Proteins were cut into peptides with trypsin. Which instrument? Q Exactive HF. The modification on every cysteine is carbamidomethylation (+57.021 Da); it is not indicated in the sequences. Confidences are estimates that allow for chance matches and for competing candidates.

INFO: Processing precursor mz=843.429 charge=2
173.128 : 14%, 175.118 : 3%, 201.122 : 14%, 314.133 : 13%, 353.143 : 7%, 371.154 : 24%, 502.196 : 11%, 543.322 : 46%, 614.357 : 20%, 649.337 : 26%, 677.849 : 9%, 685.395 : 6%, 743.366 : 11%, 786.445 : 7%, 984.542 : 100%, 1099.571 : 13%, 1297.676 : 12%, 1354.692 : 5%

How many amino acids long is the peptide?
The peptide has 17 residues.

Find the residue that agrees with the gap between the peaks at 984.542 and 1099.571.
That is a gap of 115.029, so it matches aspartate (D) (residue mass 115.027).

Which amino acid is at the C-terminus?
Residue: arginine (R).

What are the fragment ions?
a2 (173.128); y1 (175.118); b2 (201.122); internal PTD (314.133); internal GPTD (371.154); y5 (543.322); y6 (614.357); y13^2 (649.337); y14^2 (677.849); y7 (685.395); y15^2 (743.366); y8 (786.445); y10 (984.542); y11 (1099.571); y13 (1297.676); y14 (1354.692)

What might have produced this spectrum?
SLMGPTDPTTAAPGTIR [confident, 99%]

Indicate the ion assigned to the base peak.
The peak at m/z 984.542 is the ion y10, which here means the last 10 residues (PTTAAPGTIR), charge 1+.

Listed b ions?
b2.